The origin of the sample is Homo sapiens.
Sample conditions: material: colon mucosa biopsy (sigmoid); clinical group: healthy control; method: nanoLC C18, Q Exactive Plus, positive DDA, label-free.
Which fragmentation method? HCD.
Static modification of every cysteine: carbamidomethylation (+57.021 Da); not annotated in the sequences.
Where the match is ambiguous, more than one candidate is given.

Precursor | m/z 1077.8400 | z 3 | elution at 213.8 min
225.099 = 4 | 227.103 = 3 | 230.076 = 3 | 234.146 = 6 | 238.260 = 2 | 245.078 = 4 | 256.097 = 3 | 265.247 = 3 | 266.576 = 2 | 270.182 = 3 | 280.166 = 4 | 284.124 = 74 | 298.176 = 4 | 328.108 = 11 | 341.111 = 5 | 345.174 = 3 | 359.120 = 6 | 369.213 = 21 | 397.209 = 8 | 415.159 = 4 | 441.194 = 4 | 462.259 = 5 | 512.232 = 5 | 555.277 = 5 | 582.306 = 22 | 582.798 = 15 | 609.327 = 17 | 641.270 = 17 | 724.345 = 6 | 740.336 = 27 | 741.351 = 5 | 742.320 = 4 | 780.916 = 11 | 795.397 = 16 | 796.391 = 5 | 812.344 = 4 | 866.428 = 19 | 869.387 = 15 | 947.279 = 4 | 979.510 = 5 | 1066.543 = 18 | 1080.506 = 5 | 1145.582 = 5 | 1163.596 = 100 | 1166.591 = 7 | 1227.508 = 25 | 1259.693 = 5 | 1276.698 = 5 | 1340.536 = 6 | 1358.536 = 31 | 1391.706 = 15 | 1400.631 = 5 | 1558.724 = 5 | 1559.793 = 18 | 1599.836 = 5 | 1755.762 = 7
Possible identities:
#1 EKSHCIAEVENDEMPADLPSLAADFVESK	high, 90%
Modified residues: only the fixed ones
Elemental formula: C137H215N35O51S2
Calculated mass: 3230.4748 Da
Precursor mass error: +7.2 ppm
Explained intensity: 63%
Organism: Homo sapiens
Precursor neutral mass: 3230.498 Da
Stretches of unproven order: E1-S3, H4-M14, P15-A16, V26-E27, S28-K29
Peak identities: 225.099 int(SH); 230.076 int(ND); 234.146 y2; 245.078 int(DE); 280.166 int(LPS-H2O); 284.124 int(PAD); 298.176 int(LPS); 341.111 int(END-H2O); 345.174 b3; 359.120 int(END); 369.213 int(PSLA); 397.209 int(PADL); 462.259 y4; 555.277 int(PSLAAD); 582.306 y11^2+; 609.327 y5; 724.345 y6; 795.397 y7; 866.428 y8; 979.510 y9; 1066.543 y10; 1080.506 y20-H2O^2+; 1145.582 y11-H2O; 1163.596 y11; 1276.698 y12; 1391.706 y13; 1559.793 y15